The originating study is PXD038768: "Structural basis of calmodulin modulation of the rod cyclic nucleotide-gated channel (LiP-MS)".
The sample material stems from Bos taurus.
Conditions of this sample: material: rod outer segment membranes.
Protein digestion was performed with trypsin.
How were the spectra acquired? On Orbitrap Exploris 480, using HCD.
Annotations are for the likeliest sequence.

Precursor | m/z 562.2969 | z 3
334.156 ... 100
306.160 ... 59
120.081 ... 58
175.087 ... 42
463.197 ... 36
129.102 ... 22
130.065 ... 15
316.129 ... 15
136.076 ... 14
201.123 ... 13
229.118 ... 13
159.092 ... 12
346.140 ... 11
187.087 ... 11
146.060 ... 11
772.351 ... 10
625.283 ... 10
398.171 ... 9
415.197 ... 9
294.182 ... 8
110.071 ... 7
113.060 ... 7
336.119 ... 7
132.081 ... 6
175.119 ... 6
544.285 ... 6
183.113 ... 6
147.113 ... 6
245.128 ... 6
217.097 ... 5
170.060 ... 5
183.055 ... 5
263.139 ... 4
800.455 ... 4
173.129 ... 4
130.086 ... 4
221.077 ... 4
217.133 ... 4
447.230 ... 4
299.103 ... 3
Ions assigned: {"y1": 147.113, "y2": 294.182, "y5": 625.283, "y6": 772.351, "b2++": 129.102, "b7": 800.455, "y1-NH3": 130.086, "immonium F": 120.081}
Putative peptide: KKVTVEDLFSEDFK - high
Chemical formula: C77H121N17O25
Calculated mass: 1683.8720 Da
Intensity explained: 21%
Cleavages seen: 6 of 13
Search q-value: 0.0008
Organism: Bos taurus
Neutral mass: 1683.869 Da